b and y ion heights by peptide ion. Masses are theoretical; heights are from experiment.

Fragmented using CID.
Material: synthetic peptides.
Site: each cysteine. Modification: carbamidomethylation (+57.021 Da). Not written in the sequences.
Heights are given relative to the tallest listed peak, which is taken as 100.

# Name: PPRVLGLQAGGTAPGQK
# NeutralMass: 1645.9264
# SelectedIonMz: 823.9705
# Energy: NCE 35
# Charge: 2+
275.171 2 y2
332.193 4 y3
351.214 2 b3
358.190 1 y8++
393.709 1 y9++
429.246 50 y4
431.269 2 b8++
450.282 3 b4
495.298 2 b10++
500.283 6 y5
514.280 1 y11++
563.366 11 b5
574.333 6 b12++
599.333 2 y13++
601.330 5 y6
609.851 6 b13++
620.388 6 b6
648.867 3 y14++
658.352 8 y7
658.378 8 b14++
686.888 3 b15++
715.373 15 y8
726.918 18 y15++
733.472 18 b7
750.918 17 b16++
775.444 21 y16++
786.410 16 y9
861.531 13 b8
914.469 7 y10
932.568 14 b9
989.589 9 b10
1027.553 1 y11
1046.611 7 b11
1084.575 8 y12
1147.658 6 b12
1197.659 2 y13
1218.695 100 b13
1296.727 4 y14
1315.748 1 b14
1372.770 6 b15
1452.828 1 y15
1500.828 5 b16
1549.881 1 y16

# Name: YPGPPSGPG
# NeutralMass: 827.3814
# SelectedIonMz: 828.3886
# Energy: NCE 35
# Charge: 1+
230.114 1 y3
261.123 1 b2
317.146 1 y4
318.145 1 b3
414.198 17 y5
415.198 3 b4
511.251 75 y6
512.250 4 b5
568.273 100 y7
599.282 11 b6
656.304 42 b7
665.325 39 y8
753.357 8 b8

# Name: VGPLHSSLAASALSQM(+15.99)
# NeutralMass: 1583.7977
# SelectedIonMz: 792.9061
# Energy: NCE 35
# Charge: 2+
254.150 1 b3
294.112 11 y2
367.234 2 b4
381.144 39 y3
396.224 2 b8++
467.261 1 b10++
494.228 27 y4
504.293 10 b5
546.296 6 b12++
565.265 15 y5
591.325 6 b6
602.838 5 b13++
646.354 7 b14++
652.297 30 y6
666.335 4 y13++
678.357 11 b7
710.383 48 b15++
714.861 27 y14++
723.334 34 y7
743.372 7 y15++
794.371 1 y8
862.478 48 b9
907.455 5 y9
933.515 49 b10
994.487 3 y10
1020.547 21 b11
1081.519 7 y11
1091.584 51 b12
1204.668 100 b13
1218.578 6 y12
1291.700 27 b14
1331.662 1 y13
1419.759 11 b15
1428.715 1 y14
1485.737 1 y15

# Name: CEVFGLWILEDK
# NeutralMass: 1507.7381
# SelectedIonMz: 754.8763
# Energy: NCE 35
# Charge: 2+
262.140 14 y2
290.081 24 b2
389.149 52 b3
391.182 16 y3
402.219 2 y6++
487.271 4 y8++
504.266 32 y4
536.217 15 b4
593.239 9 b5
610.340 17 y10++
617.350 30 y5
706.323 34 b6
803.430 46 y6
892.402 18 b7
916.514 15 y7
973.535 67 y8
1005.486 29 b8
1118.570 24 b9
1120.604 100 y9
1219.672 47 y10
1247.613 16 b10
1348.715 2 y11
1362.640 17 b11